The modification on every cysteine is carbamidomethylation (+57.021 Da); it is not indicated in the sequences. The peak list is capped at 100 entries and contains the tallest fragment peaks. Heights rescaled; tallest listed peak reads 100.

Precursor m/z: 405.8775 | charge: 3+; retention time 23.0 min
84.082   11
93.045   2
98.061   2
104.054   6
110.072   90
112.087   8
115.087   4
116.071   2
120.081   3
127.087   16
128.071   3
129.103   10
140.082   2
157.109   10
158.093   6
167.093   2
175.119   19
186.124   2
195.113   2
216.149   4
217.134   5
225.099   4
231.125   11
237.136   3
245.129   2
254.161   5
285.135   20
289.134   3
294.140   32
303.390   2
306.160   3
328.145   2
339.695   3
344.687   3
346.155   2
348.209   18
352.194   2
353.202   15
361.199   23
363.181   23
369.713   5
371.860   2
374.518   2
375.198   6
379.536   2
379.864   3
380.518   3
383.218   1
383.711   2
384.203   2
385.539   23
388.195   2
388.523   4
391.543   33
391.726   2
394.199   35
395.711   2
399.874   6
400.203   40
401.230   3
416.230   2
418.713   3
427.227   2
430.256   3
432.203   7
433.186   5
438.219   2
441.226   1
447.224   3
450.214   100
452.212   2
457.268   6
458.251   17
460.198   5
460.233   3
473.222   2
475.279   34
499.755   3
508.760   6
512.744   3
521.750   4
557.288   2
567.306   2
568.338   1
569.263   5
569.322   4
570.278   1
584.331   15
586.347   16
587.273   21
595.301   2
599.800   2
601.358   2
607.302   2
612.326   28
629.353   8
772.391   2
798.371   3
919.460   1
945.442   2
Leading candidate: RPFGK[Carbamyl]HSGMR
Probability: 90%
Could also be: none in contention
PTMs: carbamylation on K5
Calculated monoisotopic mass: 1214.6091 Da
Precursor mass error: +1.3 ppm
Explained intensity: 59%
Cleavages seen: 8 of 9
Protein match: Large ribosomal subunit protein eL32 (rpl32e, Q6LXD6)
Protein's organism: Methanococcus maripaludis
Precursor neutral mass: 1214.611 Da
Order not fixed by the main ion series: R1-P2
Fragment assignments:
450.214 y4
110.072 imm. H
400.203 p-NH3^3
294.140 y5^2
612.326 b5-NH3
363.181 y3
587.273 y5
285.135 y5-H2O^2
175.119 y1
458.251 b4
157.109 y1-H2O
629.353 b5
112.087 imm. R-NH3
432.203 y4-H2O
375.198 b6-NH3^2
104.054 imm. M
399.874 p-H2O^3
158.093 y1-NH3
254.161 b2
217.134 internal PF-CO
569.263 y5-H2O
433.186 y4-NH3
521.750 y9-NH3^2
225.099 internal HS
237.136 b2-NH3
401.230 b3
120.081 imm. F
289.134 y2-NH3
430.256 a4
306.160 y2
798.371 y7-NH3
447.224 b8-NH3^2
512.744 b9-NH3^2
418.713 b7-NH3^2
473.222 y8-NH3^2
383.711 b6^2
346.155 y3-NH3
245.129 internal PF
427.227 b7^2
601.358 a5
384.203 b3-NH3
945.442 y8-NH3
383.218 b3-H2O
441.226 b4-NH3

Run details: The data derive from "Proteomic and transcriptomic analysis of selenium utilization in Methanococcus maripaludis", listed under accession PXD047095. Species of origin: Methanococcus maripaludis. Sample details: strain: JJ (DSM 2067); genome: CP026606; material: cells; medium: McSe medium. The protein sample was treated with trypsin for digestion. MS2 spectra: HCD, acquired on Q Exactive.